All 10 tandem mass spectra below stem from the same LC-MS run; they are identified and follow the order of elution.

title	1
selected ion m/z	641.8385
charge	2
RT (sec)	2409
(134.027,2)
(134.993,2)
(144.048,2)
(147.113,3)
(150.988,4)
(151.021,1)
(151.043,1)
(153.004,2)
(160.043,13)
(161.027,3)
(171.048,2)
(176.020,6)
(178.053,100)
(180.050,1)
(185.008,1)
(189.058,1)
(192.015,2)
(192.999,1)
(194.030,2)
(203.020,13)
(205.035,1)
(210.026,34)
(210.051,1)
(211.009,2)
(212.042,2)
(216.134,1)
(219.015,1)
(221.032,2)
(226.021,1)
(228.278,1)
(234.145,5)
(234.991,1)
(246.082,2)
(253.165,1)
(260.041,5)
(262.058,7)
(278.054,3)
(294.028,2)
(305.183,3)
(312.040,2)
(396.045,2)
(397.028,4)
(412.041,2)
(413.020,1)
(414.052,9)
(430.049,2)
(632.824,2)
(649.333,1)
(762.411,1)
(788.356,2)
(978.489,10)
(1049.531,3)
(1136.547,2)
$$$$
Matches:
- IRYESLTDASK | 90%
Chemical formula: C55H91N15O20; Explained intensity: 12%
Ion assignments:
y1 147.113
y2 234.145
y3 305.183
b5 649.333
b6 762.411
b8 978.489
b9 1049.531
b10 1136.547
y2-H2O 216.134
b2-NH3 253.165
parent-H2O++ 632.824

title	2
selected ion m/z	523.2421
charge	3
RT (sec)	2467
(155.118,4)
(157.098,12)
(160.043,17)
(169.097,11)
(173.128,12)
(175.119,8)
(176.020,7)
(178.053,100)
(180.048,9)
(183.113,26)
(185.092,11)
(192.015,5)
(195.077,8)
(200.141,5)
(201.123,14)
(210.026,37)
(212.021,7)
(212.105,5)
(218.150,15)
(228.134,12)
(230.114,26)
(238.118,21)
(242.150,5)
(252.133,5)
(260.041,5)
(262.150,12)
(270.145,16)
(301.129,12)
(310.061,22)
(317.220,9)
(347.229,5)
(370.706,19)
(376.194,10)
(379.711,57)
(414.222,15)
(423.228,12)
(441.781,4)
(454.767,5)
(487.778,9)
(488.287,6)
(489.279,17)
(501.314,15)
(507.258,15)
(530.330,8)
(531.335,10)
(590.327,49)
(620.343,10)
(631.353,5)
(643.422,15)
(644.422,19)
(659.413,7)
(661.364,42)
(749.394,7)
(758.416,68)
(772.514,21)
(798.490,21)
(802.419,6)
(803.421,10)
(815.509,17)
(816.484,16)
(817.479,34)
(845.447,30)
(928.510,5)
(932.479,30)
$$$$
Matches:
- YHTSASGDELC[Carbamidomethyl]SLK | 90%
Chemical formula: C65H102N18O25S; Explained intensity: 5%
Ion assignments:
y3 347.229
y4 507.258
y5 620.343
y6 749.394
b2 301.129
Probable second peptide in the scan: LSSPATLNSR [z=2] - y1 175.119, b2 201.123, y2 262.150, y3 376.194, y4 489.279, y5 590.327, y6 661.364, y7 758.416, y8 845.447, y9 932.479

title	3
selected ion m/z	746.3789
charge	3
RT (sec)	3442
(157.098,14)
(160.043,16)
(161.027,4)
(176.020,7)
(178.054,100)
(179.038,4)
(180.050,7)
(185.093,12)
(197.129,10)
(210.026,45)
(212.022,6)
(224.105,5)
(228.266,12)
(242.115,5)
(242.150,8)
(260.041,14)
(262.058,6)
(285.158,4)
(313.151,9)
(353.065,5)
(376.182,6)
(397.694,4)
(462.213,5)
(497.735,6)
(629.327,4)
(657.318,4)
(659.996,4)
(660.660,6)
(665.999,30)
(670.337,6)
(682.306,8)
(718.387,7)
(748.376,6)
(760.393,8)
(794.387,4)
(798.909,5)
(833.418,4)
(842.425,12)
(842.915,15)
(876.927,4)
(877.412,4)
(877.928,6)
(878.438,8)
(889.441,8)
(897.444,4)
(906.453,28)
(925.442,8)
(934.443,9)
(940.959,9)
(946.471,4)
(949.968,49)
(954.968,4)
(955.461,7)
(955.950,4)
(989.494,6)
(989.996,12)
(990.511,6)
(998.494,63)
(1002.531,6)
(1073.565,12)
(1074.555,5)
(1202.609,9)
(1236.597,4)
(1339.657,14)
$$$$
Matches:
- AAVPSGASTGVHEALELRDNDK | 99%
Chemical formula: C93H153N29O35; Explained intensity: 46%
Ion assignments:
y3 376.182
y6 760.393
y7 889.441
y8 1002.531
y9 1073.565
y10 1202.609
y11 1339.657
y11++ 670.337
y13++ 748.376
y14++ 798.909
y15++ 842.425
y16++ 877.928
y17++ 906.453
y18++ 949.968
y19++ 998.494
y19+++ 665.999
b3 242.150
y15-H2O++ 833.418
y17-H2O++ 897.444
y18-H2O++ 940.959
y19-H2O++ 989.494
y19-NH3++ 989.996
y21-H2O++ 1074.555
int(PSG-H2O) 224.105
int(PSG) 242.115
int(PSGA) 313.151

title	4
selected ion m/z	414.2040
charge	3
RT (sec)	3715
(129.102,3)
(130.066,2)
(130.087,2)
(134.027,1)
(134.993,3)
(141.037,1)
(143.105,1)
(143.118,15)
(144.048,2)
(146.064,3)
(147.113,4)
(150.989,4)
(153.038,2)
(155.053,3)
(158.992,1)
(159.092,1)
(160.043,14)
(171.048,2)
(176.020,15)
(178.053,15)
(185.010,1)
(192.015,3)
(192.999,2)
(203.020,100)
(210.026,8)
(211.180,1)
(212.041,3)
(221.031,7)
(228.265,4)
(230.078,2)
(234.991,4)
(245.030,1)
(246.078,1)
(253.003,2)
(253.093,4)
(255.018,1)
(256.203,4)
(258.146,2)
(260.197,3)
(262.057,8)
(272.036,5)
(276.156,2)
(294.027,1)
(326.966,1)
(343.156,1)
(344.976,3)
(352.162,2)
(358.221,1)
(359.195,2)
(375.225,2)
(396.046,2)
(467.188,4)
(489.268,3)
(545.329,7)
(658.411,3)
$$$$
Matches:
- DHVDWVNDIK | 90%
Chemical formula: C55H81N15O18; Explained intensity: 9%
Ion assignments:
y1 147.113
y2 260.197
y3 375.225
y4 489.268
b2 253.093
b3 352.162
b4 467.188
y1-H2O 129.102
y1-NH3 130.087
imm. W 159.092

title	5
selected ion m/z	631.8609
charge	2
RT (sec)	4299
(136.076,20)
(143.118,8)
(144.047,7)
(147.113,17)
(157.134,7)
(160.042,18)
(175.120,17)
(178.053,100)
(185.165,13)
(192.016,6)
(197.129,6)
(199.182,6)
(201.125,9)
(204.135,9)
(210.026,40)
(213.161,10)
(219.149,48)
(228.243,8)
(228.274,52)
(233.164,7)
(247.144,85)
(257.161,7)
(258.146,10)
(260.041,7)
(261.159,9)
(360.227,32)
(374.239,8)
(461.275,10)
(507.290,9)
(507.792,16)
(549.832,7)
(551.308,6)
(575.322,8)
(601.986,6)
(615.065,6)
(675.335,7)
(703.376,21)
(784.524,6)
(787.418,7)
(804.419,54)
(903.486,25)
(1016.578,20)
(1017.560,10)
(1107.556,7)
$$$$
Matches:
- VFLVTGANSGIGK | 99%
Chemical formula: C57H95N15O17; Explained intensity: 50%
Ion assignments:
y1 147.113
y2 204.135
y4 374.239
y5 461.275
y6 575.322
y8 703.376
y9 804.419
y10 903.486
y11 1016.578
b2 247.144
b3 360.227
a2 219.149
int(LV-CO) 185.165
int(VT) 201.125
int(LV) 213.161
int(FL-CO) 233.164
int(VTG) 258.146
int(FL) 261.159

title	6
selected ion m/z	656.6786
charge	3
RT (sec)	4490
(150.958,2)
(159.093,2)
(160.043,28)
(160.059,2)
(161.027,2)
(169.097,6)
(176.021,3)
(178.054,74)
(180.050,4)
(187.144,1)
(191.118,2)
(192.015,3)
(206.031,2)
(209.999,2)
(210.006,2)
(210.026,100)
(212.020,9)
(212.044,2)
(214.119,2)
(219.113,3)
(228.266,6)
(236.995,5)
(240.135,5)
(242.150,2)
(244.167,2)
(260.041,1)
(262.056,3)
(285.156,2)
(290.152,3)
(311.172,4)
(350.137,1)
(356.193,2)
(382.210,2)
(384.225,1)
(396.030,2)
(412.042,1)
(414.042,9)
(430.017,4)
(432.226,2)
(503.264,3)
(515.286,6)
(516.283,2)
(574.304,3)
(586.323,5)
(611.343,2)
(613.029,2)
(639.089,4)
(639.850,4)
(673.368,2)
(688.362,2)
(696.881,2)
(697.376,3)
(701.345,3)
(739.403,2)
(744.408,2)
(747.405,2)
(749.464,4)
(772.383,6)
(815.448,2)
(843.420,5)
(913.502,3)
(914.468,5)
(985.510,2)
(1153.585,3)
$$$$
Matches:
- FAAAAAAVAAPAAAAADAPAAEK | 90%
Chemical formula: C87H138N24O28; Explained intensity: 15%
Ion assignments:
y5 515.286
y6 586.323
y7 701.345
y8 772.383
y9 843.420
y10 914.468
y11 985.510
y13 1153.585
b2 219.113
b3 290.152
b5 432.226
b6 503.264
b7 574.304
b8 673.368
b9 744.408
b10 815.448
y6-NH3++ 285.156
a2 191.118

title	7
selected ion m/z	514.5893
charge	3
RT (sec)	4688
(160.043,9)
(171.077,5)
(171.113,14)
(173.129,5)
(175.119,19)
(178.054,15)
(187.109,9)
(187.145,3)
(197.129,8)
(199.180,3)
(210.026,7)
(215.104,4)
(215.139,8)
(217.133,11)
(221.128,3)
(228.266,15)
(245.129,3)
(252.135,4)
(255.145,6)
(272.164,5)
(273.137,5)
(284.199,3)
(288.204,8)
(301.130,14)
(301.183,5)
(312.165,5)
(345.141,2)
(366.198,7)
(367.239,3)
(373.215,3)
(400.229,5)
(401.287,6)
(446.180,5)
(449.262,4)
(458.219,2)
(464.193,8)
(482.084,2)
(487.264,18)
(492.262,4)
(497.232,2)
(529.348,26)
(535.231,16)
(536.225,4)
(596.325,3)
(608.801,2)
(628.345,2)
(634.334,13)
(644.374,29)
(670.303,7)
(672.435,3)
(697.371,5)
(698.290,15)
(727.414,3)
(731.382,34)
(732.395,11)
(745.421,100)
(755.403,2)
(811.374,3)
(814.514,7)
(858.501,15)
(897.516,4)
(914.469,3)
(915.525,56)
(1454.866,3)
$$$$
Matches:
- HYYAYIPFSAGPR | 99%
Chemical formula: C75H100N18O18; Explained intensity: 28%
Ion assignments:
y1 175.119
y4 400.229
y5 487.264
y6 634.334
y7 731.382
y7++ 366.198
b2 301.130
b3 464.193
b4 535.231
b5 698.290
b6 811.374
y2-NH3 255.145
y3-NH3 312.165
b3-H2O 446.180
a2 273.137
a5 670.303
Probable second peptide in the scan: LGITDQLIR [z=2] - b2 171.113, b3 284.199, y2 288.204, y3 401.287, y4 529.348, y5 644.374, y6 745.421, y7 858.501, y8 915.525

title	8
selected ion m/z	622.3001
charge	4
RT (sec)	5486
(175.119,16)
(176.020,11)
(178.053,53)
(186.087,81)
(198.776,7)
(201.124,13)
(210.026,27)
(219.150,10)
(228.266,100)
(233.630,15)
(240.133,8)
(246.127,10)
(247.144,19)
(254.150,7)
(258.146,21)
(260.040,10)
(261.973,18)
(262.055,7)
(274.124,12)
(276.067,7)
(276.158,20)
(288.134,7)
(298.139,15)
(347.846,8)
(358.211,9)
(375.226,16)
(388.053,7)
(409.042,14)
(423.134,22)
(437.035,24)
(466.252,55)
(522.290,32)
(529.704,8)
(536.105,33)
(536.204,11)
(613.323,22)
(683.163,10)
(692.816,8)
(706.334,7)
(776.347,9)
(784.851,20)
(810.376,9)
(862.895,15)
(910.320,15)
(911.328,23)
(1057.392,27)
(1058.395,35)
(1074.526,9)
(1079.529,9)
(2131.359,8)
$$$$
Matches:
- FDC[Carbamidomethyl]LLLGVGQDGHTC[Carbamidomethyl]SLFPGHR | 90%
Chemical formula: C108H164N32O32S2; Explained intensity: 19%
Ion assignments:
y1 175.119
y4 466.252
y4++ 233.630
y5 613.323
y9 1074.526
y14++ 784.851
y16++ 862.895
b3 423.134
y14-NH3++ 776.347

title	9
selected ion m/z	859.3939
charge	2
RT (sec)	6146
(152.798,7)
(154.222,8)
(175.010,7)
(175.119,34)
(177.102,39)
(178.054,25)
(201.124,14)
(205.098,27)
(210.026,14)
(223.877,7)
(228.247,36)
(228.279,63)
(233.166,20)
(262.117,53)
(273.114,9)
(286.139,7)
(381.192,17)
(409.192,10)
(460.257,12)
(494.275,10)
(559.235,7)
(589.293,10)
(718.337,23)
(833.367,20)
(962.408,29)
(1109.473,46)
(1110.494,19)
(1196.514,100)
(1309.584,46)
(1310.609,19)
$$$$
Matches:
- GFGFLSFEDEEAVDR | 99%
Chemical formula: C77H108N18O27; Explained intensity: 66%
Ion assignments:
y1 175.119
y4 460.257
y5 589.293
y6 718.337
y7 833.367
y8 962.408
y9 1109.473
y10 1196.514
y11 1309.584
b2 205.098
b3 262.117
b4 409.192
a2 177.102
a4 381.192
int(LS) 201.124
int(AVD) 286.139

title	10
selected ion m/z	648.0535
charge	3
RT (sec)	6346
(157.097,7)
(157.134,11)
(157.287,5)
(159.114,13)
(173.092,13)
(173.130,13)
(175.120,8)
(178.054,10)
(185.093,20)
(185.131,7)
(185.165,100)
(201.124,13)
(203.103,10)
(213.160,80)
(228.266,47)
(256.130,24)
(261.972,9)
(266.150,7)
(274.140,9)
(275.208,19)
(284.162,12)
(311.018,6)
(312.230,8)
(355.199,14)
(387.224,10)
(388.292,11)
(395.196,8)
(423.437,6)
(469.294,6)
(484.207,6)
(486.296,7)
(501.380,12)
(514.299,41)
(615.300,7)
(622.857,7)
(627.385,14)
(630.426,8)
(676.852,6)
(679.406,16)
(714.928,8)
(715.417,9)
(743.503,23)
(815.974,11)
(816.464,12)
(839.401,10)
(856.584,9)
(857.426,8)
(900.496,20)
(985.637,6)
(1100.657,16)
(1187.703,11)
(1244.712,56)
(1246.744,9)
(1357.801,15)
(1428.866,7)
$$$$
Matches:
- VLVTTALGSDEILEIIKK | 99%
Chemical formula: C88H156N20O28; Explained intensity: 64%
Ion assignments:
y2 275.208
y3 388.292
y4 501.380
y5 630.426
y6 743.503
y7 856.584
y8 985.637
y9 1100.657
y10 1187.703
y11 1244.712
y11++ 622.857
y12 1357.801
y12++ 679.406
y13 1428.866
y13++ 714.928
y15++ 815.974
b2 213.160
b3 312.230
a2 185.165
int(AL-CO) 157.134
int(TA) 173.092
int(VT-CO) 173.130
int(TT-H2O) 185.093
int(AL) 185.131
int(VT) 201.124
int(TT) 203.103
int(TTA-H2O) 256.130
int(TTA) 274.140
int(TTAL) 387.224

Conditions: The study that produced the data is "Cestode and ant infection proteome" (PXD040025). The sample derives from Temnothorax nylanderi. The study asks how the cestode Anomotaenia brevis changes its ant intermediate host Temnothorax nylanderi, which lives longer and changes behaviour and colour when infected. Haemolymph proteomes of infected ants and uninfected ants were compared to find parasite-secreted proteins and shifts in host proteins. Haemolymph in ammonium bicarbonate, reduced (DTT), alkylated (iodoacetamide), LysC/trypsin digested, C18 StageTip; nanoLC 50 cm C18, 90 min gradient, Orbitrap Exploris 480 Top20 DDA with HCD. Digestion protease: trypsin. Fragmented using HCD.